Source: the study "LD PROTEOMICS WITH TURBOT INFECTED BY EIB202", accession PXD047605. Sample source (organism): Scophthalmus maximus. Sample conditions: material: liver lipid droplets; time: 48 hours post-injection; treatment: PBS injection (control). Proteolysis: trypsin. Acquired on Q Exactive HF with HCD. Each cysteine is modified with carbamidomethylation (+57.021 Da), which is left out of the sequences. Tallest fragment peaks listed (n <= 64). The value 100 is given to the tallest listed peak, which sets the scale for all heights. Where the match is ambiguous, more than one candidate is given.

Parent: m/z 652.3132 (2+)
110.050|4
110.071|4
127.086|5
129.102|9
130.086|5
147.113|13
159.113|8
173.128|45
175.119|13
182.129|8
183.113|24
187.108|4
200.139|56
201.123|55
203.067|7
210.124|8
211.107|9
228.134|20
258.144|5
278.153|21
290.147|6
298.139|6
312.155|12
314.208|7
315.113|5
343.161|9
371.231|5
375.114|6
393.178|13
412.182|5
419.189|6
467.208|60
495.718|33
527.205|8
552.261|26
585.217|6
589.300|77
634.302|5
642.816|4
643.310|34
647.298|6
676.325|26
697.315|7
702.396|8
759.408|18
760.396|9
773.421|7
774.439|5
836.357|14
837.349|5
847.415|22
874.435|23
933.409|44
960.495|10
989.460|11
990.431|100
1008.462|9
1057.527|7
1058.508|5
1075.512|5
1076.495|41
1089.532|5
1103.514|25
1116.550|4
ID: SLLGPCSGIEDR
Posterior probability: 90%
Elemental formula: C53H90N16O20S; Theoretical neutral mass: 1302.6238 Da; Precursor mass error: -9.2 ppm; Cleavages seen: 9 of 11
Assignments:
173.128  a2
175.119  y1
183.113  b2-18
201.123  b2
258.144  int. SGI
290.147  y2
314.208  b3
315.113  int. GPC
371.231  b4
419.189  y3
467.208  y8(2+)
495.718  y9(2+)
552.261  y10(2+)
589.300  y5
643.310  precursor-18(2+)
676.325  y6
836.357  y7
933.409  y8
990.431  y9
1103.514  y10
Probably mixed in: VDQISIEEVDR (2+, m/z 651.84): b3 343.161, y5 647.298, y7 847.415, y8 960.495